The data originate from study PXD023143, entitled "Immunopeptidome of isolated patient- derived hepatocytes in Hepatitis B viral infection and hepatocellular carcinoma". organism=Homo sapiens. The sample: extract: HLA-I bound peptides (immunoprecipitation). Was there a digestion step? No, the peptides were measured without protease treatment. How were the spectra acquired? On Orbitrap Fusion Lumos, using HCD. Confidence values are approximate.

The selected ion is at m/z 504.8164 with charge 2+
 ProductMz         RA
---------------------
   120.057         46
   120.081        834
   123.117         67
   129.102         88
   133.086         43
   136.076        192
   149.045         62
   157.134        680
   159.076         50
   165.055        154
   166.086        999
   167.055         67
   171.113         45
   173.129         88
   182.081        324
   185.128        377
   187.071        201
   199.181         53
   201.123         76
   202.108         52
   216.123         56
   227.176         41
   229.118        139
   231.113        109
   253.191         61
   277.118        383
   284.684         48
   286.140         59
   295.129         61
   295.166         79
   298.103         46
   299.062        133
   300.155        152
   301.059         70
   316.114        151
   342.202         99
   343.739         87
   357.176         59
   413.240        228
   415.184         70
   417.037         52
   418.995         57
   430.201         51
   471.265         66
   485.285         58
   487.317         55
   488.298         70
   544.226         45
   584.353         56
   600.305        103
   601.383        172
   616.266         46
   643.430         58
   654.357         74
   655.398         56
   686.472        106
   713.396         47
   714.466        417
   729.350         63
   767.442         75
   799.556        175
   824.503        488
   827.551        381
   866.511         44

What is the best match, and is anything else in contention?
AIFRILLY - almost certain, 99%

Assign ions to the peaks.
y1 at 182.081, y2 at 295.166, y6 at 824.503, b2 at 185.128, b4 at 488.298, b5 at 601.383, b6 at 714.466, b7 at 827.551, b5-NH3 at 584.353, a2 at 157.134, a6 at 686.472, a7 at 799.556, internal-IL-CO at 199.181, internal-IL at 227.176, Imm-F at 120.081, Imm-Y at 136.076

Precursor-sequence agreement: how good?
The m/z calculates to 504.8157, so the error is +1.4 ppm.

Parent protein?
Lipopolysaccharide-responsive and beige-like anchor protein (LRBA, P50851), residues 892 to 899.